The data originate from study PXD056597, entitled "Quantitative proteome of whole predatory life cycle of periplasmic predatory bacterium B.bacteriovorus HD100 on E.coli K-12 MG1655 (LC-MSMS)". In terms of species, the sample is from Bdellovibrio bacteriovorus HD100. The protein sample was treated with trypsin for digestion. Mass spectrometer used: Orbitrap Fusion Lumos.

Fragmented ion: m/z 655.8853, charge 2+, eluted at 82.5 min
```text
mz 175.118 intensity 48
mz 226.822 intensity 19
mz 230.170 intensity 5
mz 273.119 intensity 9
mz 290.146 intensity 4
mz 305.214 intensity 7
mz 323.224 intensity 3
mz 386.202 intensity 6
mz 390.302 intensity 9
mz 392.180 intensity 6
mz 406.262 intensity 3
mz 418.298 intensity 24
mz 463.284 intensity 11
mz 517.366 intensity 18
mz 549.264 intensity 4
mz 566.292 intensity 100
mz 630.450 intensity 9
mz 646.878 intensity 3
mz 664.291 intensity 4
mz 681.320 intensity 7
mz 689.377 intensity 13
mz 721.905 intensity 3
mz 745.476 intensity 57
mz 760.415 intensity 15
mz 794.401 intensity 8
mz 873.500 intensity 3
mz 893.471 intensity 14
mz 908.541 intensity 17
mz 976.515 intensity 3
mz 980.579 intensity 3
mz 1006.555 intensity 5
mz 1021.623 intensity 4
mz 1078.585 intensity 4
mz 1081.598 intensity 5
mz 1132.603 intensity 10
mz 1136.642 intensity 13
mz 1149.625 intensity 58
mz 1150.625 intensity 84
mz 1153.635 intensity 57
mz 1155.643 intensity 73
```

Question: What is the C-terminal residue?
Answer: Arginine, R.

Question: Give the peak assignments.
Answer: y1+ (175.118), y2+ (290.146), y4+ (566.292), y5+ (681.320), y6+ (794.401), y7+ (893.471), b1+ (418.298), b2+ (517.366), b3+ (630.450), b4+ (745.476), b5+ (908.541), b6+ (1021.623), b7+ (1136.642), y2-NH3+ (273.119), y3-NH3+ (386.202), y4-NH3+ (549.264), y5-NH3+ (664.291), a1+ (390.302), parent-H2O++ (646.878), LDY internal (392.180), intact tag (305.214)

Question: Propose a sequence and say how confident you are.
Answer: {"[+304.2071]-LVLDYLDR": "secure"}

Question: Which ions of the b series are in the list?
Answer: b1, b2, b3, b4, b5, b6 and b7.

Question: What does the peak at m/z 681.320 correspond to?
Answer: The peak at m/z 681.320 comes from y5+, that is, the last 5 residues (DYLDR), charge 1+.

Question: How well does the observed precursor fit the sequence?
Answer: The m/z should be 655.8856 in theory, so the error is -0.5 ppm.

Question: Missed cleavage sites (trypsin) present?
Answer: Zero missed sites.